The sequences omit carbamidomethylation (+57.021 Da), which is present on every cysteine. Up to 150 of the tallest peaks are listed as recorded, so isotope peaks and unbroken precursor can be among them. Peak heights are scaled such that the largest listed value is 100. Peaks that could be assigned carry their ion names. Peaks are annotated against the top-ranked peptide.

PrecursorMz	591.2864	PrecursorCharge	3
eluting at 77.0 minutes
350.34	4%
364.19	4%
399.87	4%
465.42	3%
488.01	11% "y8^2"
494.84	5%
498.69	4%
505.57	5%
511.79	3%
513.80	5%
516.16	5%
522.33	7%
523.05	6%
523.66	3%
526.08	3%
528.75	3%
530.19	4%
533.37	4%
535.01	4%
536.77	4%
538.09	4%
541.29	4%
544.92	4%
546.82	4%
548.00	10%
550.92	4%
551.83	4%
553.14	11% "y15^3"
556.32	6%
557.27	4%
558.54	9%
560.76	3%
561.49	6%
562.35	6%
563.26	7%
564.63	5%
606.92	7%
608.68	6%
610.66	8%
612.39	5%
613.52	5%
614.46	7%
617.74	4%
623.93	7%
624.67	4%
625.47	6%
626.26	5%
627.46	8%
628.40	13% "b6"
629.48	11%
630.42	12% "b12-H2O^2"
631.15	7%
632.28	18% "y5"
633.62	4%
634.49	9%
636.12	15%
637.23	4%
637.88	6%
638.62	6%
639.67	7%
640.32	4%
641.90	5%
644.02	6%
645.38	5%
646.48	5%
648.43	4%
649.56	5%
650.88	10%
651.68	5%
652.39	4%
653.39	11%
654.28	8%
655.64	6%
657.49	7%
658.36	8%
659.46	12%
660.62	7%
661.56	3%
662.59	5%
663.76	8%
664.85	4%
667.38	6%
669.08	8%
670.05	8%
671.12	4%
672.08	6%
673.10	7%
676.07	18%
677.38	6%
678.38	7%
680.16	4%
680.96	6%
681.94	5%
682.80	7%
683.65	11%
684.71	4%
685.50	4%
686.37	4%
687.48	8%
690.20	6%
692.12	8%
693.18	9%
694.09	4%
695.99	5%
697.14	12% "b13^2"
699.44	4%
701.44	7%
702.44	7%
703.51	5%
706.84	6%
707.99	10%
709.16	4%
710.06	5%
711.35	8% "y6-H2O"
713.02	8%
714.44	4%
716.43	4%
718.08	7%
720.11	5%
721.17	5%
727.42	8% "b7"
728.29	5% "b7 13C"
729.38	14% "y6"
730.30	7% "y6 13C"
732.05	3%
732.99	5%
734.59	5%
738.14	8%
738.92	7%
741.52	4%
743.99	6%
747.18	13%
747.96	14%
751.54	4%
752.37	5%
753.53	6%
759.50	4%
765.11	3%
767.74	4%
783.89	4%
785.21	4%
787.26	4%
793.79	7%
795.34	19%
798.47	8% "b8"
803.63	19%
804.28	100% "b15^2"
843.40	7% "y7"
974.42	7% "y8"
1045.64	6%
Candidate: DAAKNQVAMNPHN[Deamidated]TIF
Probability: 85%
Formula: C76H118N22O25S
Monoisotopic mass: 1770.8359 Da
Mass error: +0.8 ppm
Share of listed intensity explained: 23%
Bond coverage: 9 of 15
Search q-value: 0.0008
Observed mass: 1770.837 Da
Residues the ladder does not order: A2-Q6, H12-N13, T14-I15

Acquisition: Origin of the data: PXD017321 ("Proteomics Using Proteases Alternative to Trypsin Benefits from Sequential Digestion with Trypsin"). The sample analysed here came from Schizosaccharomyces pombe OY26. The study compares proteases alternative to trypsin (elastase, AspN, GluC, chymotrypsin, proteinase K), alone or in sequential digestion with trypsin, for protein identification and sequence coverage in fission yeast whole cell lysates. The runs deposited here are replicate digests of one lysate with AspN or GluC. The sample: strain: oy26; material: whole cell lysate; extract: in-gel digest with AspN. The digesting enzyme was Asp-N. Mass spectrometer LTQ Orbitrap Elite, fragmentation CID. Low-resolution MS/MS; allow 0.5 m/z on fragment masses.